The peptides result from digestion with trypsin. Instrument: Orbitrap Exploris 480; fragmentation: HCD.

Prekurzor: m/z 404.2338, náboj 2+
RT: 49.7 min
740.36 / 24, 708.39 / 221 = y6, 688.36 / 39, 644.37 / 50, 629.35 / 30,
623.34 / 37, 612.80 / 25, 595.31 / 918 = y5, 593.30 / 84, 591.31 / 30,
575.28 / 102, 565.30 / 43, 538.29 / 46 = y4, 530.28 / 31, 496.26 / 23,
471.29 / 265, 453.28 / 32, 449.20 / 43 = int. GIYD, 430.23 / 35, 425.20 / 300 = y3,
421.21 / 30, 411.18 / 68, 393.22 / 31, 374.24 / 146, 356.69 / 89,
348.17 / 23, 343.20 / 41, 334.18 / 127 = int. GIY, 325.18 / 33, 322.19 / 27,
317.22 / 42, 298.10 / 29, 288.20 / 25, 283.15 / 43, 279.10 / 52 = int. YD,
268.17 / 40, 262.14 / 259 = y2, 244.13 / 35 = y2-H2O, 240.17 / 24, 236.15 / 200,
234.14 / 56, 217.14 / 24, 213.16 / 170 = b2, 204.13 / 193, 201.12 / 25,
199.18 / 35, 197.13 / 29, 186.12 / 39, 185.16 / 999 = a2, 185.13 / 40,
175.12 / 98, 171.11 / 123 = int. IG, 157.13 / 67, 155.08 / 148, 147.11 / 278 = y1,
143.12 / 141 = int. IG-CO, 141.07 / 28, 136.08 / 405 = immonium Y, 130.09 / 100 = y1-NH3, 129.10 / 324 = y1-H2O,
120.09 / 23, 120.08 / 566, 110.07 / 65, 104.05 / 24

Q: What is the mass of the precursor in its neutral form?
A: (m/z − 1.00728) × 2 = 806.453 Da.

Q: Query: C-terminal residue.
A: K, that is, lysine.

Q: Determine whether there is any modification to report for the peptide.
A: No, there is none to report.

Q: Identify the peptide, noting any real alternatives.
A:
1) VIGIYDK	99%
Looks chimeric with: ATKEYFPGIGK [z=3] - y2 204.13, y3 317.22, y4 374.24, b4 430.23, y5 471.29, b5 593.30, b6 740.36